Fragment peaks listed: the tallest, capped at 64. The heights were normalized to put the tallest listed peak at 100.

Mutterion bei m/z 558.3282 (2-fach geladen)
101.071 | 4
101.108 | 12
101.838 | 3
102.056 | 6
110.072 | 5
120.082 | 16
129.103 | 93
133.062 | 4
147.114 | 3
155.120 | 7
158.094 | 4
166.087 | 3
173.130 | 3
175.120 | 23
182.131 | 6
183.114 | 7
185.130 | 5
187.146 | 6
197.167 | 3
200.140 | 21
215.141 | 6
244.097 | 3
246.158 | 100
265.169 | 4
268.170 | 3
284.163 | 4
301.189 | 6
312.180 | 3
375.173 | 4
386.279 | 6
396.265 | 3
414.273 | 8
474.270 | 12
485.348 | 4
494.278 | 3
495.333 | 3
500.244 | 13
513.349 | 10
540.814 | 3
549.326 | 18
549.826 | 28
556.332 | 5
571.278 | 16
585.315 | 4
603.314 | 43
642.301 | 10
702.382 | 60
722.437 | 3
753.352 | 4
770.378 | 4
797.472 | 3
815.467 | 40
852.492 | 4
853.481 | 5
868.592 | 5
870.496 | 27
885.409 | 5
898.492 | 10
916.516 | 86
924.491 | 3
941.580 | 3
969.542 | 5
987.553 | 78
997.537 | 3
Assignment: KATLVEIDAR (99%)
PTMs: none | Formula: C48H86N14O16 | Cleavages seen: 8 of 9 | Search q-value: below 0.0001 | Source protein: Polyamine aminopropyltransferase (speE, A0A8S0W6K7) | Neutral mass: 1114.642 Da | Stretches of unproven order: I7-D8
Assignments: 246.158 is y2, 916.516 is y8, 987.553 is y9, 702.382 is y6, 603.314 is y5, 815.467 is y7, 870.496 is b8, 175.120 is y1, 200.140 is b2, 549.326 is parent-H2O++, 101.108 is a1, 474.270 is y4, 414.273 is b4, 183.114 is b2-NH3, 187.146 is int TL-CO, 301.189 is b3, 215.141 is int TL, 102.056 is imm(E), 386.279 is a4, 182.131 is b2-H2O, 969.542 is y9-H2O, 852.492 is b8-H2O, 284.163 is b3-NH3, 158.094 is y1-NH3, 494.278 is y9++, 396.265 is b4-H2O, 495.333 is b5-H2O
Another precursor seems to contribute: VKHETSLEFNSADQAAGMHR (4+), giving 312.180 is y2, 500.244 is y4, 571.278 is y5, 770.378 is y7, 885.409 is y8

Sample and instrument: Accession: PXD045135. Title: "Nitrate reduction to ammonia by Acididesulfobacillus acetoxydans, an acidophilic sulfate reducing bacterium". Sample from Acididesulfobacillus acetoxydans. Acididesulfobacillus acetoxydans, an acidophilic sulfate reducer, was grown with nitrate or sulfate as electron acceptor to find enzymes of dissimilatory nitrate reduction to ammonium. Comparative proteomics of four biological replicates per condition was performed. Conditions of this sample: strain: DSM 29876; material: cells; medium: anoxic basal medium with glycerol and yeast extract; time: mid-exponential phase; treatment: nitrate as electron acceptor (20 mM nitrate). The proteins underwent trypsin digestion. The spectra come from Orbitrap Exploris 480, and fragmentation was by HCD.